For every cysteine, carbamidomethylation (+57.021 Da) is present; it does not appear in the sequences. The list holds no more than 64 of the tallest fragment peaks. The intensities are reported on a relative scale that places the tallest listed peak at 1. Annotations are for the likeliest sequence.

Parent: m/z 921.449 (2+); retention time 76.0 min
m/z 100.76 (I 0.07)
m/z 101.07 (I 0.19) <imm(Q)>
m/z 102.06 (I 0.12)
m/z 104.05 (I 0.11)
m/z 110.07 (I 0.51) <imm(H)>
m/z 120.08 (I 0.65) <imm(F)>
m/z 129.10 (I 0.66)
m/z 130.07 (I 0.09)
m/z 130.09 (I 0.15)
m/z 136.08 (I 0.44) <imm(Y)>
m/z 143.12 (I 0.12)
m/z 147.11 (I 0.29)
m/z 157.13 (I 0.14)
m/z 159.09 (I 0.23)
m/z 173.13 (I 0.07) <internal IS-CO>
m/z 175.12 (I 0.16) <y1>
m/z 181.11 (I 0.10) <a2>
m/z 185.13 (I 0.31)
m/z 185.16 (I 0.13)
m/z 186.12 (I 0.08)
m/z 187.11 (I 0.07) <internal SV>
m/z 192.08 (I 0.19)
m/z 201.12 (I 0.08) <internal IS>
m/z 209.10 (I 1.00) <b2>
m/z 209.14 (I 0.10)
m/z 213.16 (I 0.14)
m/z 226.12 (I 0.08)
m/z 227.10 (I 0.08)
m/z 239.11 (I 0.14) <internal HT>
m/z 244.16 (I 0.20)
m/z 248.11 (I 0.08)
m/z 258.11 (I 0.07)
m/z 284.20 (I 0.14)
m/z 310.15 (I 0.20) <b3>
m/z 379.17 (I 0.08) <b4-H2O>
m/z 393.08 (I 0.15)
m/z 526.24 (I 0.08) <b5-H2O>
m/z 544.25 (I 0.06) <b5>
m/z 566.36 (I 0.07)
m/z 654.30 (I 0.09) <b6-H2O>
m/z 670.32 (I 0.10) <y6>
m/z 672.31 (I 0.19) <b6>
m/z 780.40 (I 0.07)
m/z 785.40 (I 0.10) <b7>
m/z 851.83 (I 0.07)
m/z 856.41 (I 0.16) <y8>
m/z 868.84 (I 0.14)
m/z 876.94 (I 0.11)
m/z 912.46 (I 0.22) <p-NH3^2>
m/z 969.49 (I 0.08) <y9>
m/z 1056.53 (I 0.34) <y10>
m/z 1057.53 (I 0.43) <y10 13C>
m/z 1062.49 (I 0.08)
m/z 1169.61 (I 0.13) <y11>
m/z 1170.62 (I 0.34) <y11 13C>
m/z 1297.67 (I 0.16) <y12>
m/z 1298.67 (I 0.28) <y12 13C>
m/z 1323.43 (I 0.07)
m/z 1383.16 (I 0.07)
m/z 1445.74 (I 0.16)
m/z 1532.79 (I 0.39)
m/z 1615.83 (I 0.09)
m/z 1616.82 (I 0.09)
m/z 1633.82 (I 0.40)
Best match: AHTSFQISLSVSYTGSR via the M+1 peak
Probability correct: 0.65
Other possibilities: none of these, 0.35
Precursor neutral mass: 1840.883 Da (M+1 peak)

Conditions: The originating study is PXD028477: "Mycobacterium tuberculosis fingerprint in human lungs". The study's record names Homo sapiens and Mycobacterium tuberculosis H37Rv. Sample details: material: exhaled breath condensate; extract: total protein, trypsin digest. Digestion: trypsin. Note that the instrument was Q Exactive HF-X.